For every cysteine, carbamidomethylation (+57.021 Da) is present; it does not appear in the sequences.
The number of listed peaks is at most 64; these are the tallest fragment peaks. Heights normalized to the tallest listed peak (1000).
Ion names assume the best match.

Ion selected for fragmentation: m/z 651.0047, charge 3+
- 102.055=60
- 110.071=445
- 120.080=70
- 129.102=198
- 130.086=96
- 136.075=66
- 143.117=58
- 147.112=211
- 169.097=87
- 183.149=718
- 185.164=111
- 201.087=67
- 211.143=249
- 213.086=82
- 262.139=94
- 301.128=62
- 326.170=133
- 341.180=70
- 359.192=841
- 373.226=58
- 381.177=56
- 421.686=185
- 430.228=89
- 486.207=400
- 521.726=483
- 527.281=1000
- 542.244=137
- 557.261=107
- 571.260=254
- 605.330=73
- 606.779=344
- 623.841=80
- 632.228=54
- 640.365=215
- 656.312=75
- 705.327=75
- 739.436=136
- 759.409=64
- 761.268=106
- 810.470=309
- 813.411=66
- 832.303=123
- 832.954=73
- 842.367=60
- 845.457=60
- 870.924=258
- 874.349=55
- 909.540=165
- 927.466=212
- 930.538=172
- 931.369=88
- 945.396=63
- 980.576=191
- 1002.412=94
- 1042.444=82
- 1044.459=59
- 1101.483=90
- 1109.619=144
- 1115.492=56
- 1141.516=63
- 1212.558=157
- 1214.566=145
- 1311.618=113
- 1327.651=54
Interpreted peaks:
  147.112 y1+
  262.139 y2+
  359.192 y3+
  430.228 y4+
  527.281 y5+
  640.365 y6+
  739.436 y7+
  810.470 y8+
  909.540 y9+
  980.576 y10+
  1109.619 y11+
  623.841 y12++
  813.411 y15++
  870.924 y16++
  927.466 y17++
  211.143 b2+
  326.170 b3+
  542.244 b5+
  842.367 b7+
  421.686 b7++
  486.207 b8++
  1042.444 b9+
  521.726 b9++
  1141.516 b10+
  571.260 b10++
  1212.558 b11+
  606.779 b11++
  1311.618 b12+
  656.312 b12++
  129.102 y1-H2O+
  130.086 y1-NH3+
  341.180 y3-H2O+
  183.149 a2+
  169.097 int PA
  201.087 int EA
  213.086 int PD
  301.128 int YH
  381.177 int PAPD
  102.055 immonium E
  110.071 immonium H
  136.075 immonium Y
Peptide matches:
1. PLDTDYHEAVAVIPAPDK: probable
Mods: none | Molecular formula: C88H135N21O29 | Monoisotopic mass: 1949.9735 Da | Precursor mass error: +9.6 ppm | Explained intensity: 82% | Backbone bonds with an ion: 16 of 17 | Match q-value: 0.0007 | Protein's organism: Bacteroides intestinalis | Measured neutral mass: 1949.992 Da | Order not fixed by the main ion series: T4-D5

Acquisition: Digested with trypsin. Acquisition details: instrument Orbitrap Exploris 480, fragmentation HCD.